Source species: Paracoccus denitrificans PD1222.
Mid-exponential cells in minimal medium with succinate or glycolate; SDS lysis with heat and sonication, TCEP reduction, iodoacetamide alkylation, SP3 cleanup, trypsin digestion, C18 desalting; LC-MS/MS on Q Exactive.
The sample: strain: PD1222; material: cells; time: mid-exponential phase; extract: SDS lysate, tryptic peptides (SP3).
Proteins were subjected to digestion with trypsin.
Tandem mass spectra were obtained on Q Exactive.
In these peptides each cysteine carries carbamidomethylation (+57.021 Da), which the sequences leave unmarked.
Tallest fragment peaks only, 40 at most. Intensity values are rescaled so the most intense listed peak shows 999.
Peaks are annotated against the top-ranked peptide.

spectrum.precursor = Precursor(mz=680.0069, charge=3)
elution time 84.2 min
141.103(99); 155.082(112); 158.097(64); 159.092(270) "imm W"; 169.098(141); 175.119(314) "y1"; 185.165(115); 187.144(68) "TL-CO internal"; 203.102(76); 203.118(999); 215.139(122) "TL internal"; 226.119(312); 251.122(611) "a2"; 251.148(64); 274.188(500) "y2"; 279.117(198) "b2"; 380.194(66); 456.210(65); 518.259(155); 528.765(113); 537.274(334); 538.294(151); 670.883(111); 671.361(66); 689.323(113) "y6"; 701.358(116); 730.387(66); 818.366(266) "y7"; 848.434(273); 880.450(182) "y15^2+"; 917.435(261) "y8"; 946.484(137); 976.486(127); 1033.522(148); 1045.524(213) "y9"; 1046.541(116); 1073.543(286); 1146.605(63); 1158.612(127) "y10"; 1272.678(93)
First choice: FMSTLWNLKVEGQDDVR (99%)
Modifications: none | Intensity explained: 42% | Bond coverage: 8 of 16 | Taxon: Paracoccus denitrificans | Precursor neutral mass: 2036.999 Da